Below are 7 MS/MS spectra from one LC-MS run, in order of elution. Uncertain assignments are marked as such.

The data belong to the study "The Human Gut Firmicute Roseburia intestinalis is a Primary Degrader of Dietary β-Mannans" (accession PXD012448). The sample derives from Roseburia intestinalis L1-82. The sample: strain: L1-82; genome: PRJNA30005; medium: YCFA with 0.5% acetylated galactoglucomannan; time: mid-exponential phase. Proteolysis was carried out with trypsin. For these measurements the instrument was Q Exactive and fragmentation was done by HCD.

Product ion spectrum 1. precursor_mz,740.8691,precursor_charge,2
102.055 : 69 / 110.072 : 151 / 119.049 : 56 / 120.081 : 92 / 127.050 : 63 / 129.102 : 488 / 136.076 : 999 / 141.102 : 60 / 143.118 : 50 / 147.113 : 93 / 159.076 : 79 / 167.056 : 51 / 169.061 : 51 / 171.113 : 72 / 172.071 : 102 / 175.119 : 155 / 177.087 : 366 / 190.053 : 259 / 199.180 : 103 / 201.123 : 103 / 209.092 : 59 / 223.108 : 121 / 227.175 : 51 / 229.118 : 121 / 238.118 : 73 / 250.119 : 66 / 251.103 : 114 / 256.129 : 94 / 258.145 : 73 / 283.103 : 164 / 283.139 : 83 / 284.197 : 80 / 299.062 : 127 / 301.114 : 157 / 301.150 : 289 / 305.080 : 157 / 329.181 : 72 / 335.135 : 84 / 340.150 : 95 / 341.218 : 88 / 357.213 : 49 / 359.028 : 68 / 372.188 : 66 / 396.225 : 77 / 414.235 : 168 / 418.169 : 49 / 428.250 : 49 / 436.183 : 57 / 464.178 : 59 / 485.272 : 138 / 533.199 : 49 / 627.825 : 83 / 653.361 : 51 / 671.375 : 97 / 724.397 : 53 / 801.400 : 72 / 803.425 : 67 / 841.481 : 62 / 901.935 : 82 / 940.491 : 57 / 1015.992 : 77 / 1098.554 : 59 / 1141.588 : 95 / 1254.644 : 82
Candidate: [Carbamidomethyl]-DKIASVAVEGNYSA (low); or DK[Carbamidomethyl]IASVAVEGNYSA (very low)
Ion assignments, assuming the first: imm. Y at 136.076 | y2 at 177.087 | b2 at 301.150 | b3 at 414.235 | int(EGN-H2O) at 283.103 | int(EGN) at 301.114 | b4 at 485.272 | b6 at 671.375 | b11 at 1141.588 | y3 at 340.150 | int(GNY) at 335.135 | b2-H2O at 283.139 | y2-H2O at 159.076 | b3-H2O at 396.225 | int(ASV) at 258.145 | int(ASVA) at 329.181 | imm. E at 102.055 | b8 at 841.481 | int(EGNY) at 464.178 | y4-H2O at 436.183 | b7-H2O at 724.397 | b6-H2O at 653.361 | int(SVAV) at 357.213

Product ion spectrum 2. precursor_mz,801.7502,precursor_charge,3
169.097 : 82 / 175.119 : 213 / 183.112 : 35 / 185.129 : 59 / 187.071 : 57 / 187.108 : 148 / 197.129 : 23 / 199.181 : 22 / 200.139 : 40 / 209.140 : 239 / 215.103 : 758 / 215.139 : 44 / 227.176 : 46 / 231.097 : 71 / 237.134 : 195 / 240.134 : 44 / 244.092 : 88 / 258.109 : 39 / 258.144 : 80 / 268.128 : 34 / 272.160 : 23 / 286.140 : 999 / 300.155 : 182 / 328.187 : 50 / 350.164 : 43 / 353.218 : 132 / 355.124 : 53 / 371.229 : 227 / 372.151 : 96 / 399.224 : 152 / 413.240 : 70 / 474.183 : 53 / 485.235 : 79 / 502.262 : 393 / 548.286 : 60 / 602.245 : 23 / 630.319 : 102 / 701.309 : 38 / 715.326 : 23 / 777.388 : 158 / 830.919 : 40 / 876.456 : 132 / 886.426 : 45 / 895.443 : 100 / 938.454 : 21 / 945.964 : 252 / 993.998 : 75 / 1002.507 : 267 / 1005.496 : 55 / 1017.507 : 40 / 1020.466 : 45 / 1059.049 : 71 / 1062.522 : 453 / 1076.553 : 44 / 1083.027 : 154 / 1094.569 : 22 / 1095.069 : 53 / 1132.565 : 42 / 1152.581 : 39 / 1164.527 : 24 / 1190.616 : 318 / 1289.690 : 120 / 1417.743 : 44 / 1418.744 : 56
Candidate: VDAILTENEQVKGEVFQPTER selected as M+1 (high)
Modified residues: none
Molecular formula: C104H168N28O37
Ion assignments: b3 at 286.140 | b2 at 215.103 | y9 at 1062.522 | y4 at 502.262 | y10 at 1190.616 | y17(2+) at 1002.507 | y16(2+) at 945.964 | a4 at 371.229 | y1 at 175.119 | int(DAI) at 300.155 | y6 at 777.388 | b4 at 399.224 | a2 at 187.108 | y7 at 876.456 | y11 at 1289.690 | y5 at 630.319 | y15(2+) at 895.443 | int(NEQ) at 372.151 | int(EN) at 244.092 | a3 at 258.144 | y4-NH3 at 485.235 | y17-NH3(2+) at 993.998 | int(TE) at 231.097 | y18(2+) at 1059.049 | int(DAIL) at 413.240 | int(AI) at 185.129 | int(DA) at 187.071 | y12 13C at 1418.744 | y8 at 1005.496 | y19(2+) 13C at 1095.069 | int(TENE) at 474.183 | int(IL) at 227.176 | y12 at 1417.743 | int(LT) at 215.139 | y14(2+) at 830.919 | int(EQ) at 258.109 | b3-H2O at 268.128 | int(LT-H2O) at 197.129 | int(IL-CO) at 199.181 | y19(2+) at 1094.569

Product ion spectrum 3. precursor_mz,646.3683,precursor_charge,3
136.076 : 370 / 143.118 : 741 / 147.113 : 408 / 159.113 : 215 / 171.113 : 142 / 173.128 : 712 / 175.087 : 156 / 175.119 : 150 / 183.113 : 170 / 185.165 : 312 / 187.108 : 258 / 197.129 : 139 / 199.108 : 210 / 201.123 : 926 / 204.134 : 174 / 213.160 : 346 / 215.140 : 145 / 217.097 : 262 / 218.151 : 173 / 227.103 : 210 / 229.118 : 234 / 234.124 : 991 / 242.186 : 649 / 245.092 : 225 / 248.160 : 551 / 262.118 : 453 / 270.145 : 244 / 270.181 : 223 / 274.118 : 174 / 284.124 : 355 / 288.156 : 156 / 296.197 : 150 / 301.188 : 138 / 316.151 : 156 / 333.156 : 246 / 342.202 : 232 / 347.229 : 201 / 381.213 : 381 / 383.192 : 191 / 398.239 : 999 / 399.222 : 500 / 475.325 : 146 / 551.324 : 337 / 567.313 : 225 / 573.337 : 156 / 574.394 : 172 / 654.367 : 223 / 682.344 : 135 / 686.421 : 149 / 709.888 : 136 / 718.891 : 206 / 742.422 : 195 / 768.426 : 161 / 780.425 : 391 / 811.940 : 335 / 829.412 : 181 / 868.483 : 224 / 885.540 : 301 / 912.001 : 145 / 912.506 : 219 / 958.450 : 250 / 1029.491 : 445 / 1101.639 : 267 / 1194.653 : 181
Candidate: LSLSVELGDHPVDVKVTK selected as M+1 (high)
Modified residues: none
Molecular formula: C86H146N22O28
Ion assignments: b2 at 201.123 | a2 at 173.128 | y2 at 248.160 | int(VELG) at 399.222 | y1 at 147.113 | y15(2+) at 811.940 | y8 at 885.540 | int(SLS-H2O) at 270.145 | int(VEL) at 342.202 | y16(2+) at 868.483 | y12(2+) at 654.367 | y17(2+) 13C at 912.506 | y13(2+) at 718.891 | y3 at 347.229 | y11 at 1194.653 | y5 at 574.394 | b2-H2O at 183.113 | y14(2+) at 768.426 | int(SLS) at 288.156 | int(SVE) at 316.151 | b3-H2O at 296.197 | y4 at 475.325 | y17(2+) at 912.001 | y13-H2O(2+) at 709.888

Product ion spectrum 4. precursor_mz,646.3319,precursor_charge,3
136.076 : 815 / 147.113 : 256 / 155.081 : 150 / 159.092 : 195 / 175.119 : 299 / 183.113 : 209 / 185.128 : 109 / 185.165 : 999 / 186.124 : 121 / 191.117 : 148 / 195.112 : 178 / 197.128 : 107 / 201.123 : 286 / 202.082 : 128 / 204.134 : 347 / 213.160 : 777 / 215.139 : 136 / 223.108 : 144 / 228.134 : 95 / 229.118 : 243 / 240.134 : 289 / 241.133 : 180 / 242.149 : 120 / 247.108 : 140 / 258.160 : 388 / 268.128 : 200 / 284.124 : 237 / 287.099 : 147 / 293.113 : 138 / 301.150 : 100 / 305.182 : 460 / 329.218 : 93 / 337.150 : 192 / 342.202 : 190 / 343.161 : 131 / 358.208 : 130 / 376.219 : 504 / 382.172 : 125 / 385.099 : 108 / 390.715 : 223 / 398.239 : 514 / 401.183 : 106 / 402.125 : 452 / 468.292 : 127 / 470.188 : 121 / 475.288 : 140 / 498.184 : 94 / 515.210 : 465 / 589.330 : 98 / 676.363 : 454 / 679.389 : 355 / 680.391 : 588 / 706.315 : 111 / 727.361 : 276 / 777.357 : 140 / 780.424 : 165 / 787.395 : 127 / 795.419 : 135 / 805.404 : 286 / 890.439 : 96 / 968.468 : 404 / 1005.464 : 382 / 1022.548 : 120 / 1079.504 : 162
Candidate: IVLN[Deamidated]GNDLQYESNVATGK selected as M+1 (medium); or IVLNGN[Deamidated]DLQYESNVATGK selected as M+1 (very low)
Ion assignments, assuming the first: a2 at 185.165 | imm. Y at 136.076 | b2 at 213.160 | y4 at 376.219 | y3 at 305.182 | y7 at 676.363 | int(N[Deamidated]GND) at 402.125 | y9 at 968.468 | y2 at 204.134 | y8 at 805.404 | b7 at 727.361 | y1 at 147.113 | y10-NH3 at 1079.504 | int(N[Deamidated]GN) at 287.099 | y5 at 475.288 | int(NDL) at 343.161 | y4-H2O at 358.208 | y8-H2O at 787.395 | y2-H2O at 186.124 | int(SNV) at 301.150 | y6 at 589.330

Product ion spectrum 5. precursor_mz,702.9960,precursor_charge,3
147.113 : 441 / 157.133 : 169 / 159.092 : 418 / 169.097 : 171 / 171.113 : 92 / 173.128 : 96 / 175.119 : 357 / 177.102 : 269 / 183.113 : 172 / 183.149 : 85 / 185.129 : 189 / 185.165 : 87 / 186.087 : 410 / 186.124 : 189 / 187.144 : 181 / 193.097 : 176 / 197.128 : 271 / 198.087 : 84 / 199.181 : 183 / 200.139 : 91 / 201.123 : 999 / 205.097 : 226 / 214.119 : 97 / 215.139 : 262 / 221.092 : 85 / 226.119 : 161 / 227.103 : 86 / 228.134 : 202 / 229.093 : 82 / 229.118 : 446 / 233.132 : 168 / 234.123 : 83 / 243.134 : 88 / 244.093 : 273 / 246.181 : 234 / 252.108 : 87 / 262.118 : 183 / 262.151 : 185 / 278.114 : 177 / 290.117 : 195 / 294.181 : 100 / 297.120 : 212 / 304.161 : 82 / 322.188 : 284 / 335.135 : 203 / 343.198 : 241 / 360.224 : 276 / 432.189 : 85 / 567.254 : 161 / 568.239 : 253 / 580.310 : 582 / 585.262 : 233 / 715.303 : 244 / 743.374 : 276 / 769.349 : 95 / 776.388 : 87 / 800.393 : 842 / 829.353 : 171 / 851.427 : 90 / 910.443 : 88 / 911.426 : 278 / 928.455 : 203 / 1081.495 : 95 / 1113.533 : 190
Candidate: QDLNNFGGFGQQGYGYNVK selected as M+1 (high)
Modified residues: none
Molecular formula: C94H132N26O30
Ion assignments: y7 at 800.393 | y5 at 580.310 | y1 at 147.113 | y8-NH3 at 911.426 | y3 at 360.224 | y6 at 743.374 | b2 at 244.093 | b5-NH3 at 568.239 | b6-NH3 at 715.303 | y3-NH3 at 343.198 | y2 at 246.181 | b5 at 585.262 | int(GYN) at 335.135 | y8 at 928.455 | y10 at 1113.533 | y4(2+) at 262.151 | int(FGG) at 262.118 | int(GYG) at 278.114 | b8-NH3 at 829.353 | b5-H2O at 567.254

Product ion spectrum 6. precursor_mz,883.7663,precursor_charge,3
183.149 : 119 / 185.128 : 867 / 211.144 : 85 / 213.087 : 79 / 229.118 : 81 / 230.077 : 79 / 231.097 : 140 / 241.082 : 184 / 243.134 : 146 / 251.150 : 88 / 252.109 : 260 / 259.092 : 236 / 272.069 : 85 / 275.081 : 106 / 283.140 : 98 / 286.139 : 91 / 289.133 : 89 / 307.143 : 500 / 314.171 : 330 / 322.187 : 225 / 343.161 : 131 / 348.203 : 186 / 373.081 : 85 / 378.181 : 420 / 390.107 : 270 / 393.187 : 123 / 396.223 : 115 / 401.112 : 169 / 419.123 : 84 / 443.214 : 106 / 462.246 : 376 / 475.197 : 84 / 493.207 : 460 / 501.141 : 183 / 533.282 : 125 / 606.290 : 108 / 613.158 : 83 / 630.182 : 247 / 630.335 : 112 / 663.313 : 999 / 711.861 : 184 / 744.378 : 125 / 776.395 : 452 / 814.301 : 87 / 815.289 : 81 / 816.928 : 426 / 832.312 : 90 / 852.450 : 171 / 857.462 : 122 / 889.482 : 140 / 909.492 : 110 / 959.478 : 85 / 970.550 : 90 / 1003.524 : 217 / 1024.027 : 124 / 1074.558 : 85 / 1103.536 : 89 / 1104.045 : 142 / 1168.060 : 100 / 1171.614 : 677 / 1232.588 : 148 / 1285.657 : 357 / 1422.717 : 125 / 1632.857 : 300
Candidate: AIEEC[Carbamidomethyl]NDLAPLHNPANLIGIDAC[Carbamidomethyl]K selected as M+1 (high)
Modified residues: carbamidomethylation on C5 and carbamidomethylation on C23
Molecular formula: C112H182N32O38S2
Ion assignments: y6 at 663.313 | b2 at 185.128 | y11 at 1171.614 | y2 at 307.143 | y4 at 493.207 | y7 at 776.395 | y15(2+) at 816.928 | y3 at 378.181 | int(PLHN) at 462.246 | y12 at 1285.657 | b3 at 314.171 | y15 at 1632.857 | int(C[Carbamidomethyl]ND) at 390.107 | int(HN) at 252.109 | int(EE) at 259.092 | y9 at 1003.524 | int(PLH) at 348.203 | y13(2+) at 711.861 | int(EE-H2O) at 241.082 | y16(2+) at 852.450 | int(EEC[Carbamidomethyl]-H2O) at 401.112 | y22(2+) at 1232.588 | int(IE) at 243.134 | y20(2+) 13C at 1104.045 | int(EE-CO) at 231.097 | y8 at 889.482 | int(NDL) at 343.161 | y13 at 1422.717 | int(PL-CO) at 183.149 | int(PANL) at 396.223 | int(PLHNPA) at 630.335 | y5 at 606.290 | int(C[Carbamidomethyl]N) at 275.081 | b4 at 443.214 | y21(2+) at 1168.060 | int(NPA) at 283.140 | int(GID) at 286.139 | b7 at 832.312 | y2-H2O at 289.133 | y20(2+) at 1103.536 | int(LH) at 251.150 | b7-H2O at 814.301 | int(PL) at 211.144 | y10 at 1074.558 | y4-H2O at 475.197 | int(EEC[Carbamidomethyl]) at 419.123 | int(DL) at 229.118 | b7-NH3 at 815.289 | int(ND) at 230.077

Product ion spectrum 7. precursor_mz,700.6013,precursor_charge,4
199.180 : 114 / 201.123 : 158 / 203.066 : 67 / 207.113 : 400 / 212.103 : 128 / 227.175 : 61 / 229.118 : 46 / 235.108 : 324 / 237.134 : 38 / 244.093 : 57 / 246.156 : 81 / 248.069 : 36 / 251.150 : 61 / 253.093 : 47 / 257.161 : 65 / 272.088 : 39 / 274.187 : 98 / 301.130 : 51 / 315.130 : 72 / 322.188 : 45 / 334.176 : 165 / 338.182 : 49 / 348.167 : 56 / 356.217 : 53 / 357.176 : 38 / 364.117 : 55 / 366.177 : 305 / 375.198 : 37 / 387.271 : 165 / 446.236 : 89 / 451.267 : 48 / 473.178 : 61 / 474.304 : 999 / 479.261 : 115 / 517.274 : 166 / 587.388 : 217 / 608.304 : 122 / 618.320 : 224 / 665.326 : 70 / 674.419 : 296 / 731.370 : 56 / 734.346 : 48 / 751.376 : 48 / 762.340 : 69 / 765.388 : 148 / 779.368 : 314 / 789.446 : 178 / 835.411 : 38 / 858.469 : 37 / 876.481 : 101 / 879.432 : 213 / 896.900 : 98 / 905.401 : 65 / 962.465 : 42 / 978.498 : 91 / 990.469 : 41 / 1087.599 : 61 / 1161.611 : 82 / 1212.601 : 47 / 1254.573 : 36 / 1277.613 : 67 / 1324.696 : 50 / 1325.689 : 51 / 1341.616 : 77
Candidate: IDHLEGNPNFTVHYGDLSDSLSLVR selected as M+1 (high)
Modified residues: none
Molecular formula: C123H188N34O41
Ion assignments: y4 at 474.304 | b7 at 779.368 | b3 at 366.177 | y6 at 674.419 | y5 at 587.388 | y7 at 789.446 | y3 at 387.271 | a2 at 201.123 | int(NP) at 212.103 | b5 at 608.304 | b4 at 479.261 | y8 at 876.481 | y2 at 274.187 | b16-NH3(2+) at 896.900 | y11 at 1161.611 | b6 at 665.326 | b7-NH3 at 762.340 | int(SD) at 203.066 | y2-NH3 at 257.161 | int(HYGD) at 473.178 | int(HL) at 251.150 | y13(2+) at 731.370 | b3-H2O at 348.167 | int(HY) at 301.130 | a3 at 338.182 | a7 at 751.376 | a4 at 451.267 | int(DH) at 253.093 | b2 at 229.118 | a9 at 962.465 | b9 at 990.469 | int(VH) at 237.134 | y8-H2O at 858.469